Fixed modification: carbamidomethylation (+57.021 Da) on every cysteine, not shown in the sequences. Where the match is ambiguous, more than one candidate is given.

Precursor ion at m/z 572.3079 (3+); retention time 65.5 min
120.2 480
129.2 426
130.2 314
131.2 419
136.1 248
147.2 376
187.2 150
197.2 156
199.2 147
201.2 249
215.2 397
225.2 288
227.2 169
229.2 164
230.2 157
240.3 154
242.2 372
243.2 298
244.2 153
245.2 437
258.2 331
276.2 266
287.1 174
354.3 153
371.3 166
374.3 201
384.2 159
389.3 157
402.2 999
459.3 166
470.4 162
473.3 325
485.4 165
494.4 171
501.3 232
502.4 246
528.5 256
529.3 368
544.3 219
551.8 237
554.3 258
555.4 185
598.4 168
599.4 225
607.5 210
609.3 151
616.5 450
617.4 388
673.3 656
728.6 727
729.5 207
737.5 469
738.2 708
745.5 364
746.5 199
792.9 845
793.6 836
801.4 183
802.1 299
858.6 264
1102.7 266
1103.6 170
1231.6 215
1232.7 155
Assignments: y1 at 147.2, y2 at 276.2, y3 at 389.3, y4 at 502.4, y5 at 617.4, y6 at 745.5, y7 at 858.6, y7^3 at 287.1, y8^2 at 494.4, y9 at 1102.7, y9^2 at 551.8, y10 at 1231.6, y10^2 at 616.5, y11^2 at 673.3, y12^2 at 737.5, y13^2 at 801.4, b2 at 242.2, b3 at 371.3, y1-H2O at 129.2, y2-H2O at 258.2, y5-H2O at 599.4, b2-NH3 at 225.2, b3-NH3 at 354.3, b10-H2O^2 at 598.4, b10^2 or y10-H2O^2 at 607.5, y6 iso1 at 746.5, y9 iso1 at 1103.6, y10 iso1 at 1232.7
Best hit: IQELEDEIKDLLEK - very high
PTMs: none | Calculated monoisotopic mass: 1713.9036 Da | Error: -1.0 ppm | Intensity explained: 40% | From protein: Uncharacterized protein (A0A913XQA7) | Observed mass: 1713.902 Da | Residues whose order the peaks leave open: none

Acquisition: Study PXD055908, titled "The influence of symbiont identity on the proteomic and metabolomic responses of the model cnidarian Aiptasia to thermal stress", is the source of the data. The sample was taken from Exaiptasia diaphana. Sample conditions: material: host tissue fraction (symbionts removed). Enzyme: trypsin. Measured on Orbitrap Fusion Lumos (HCD). MS2 resolution: low (0.5 m/z tolerance).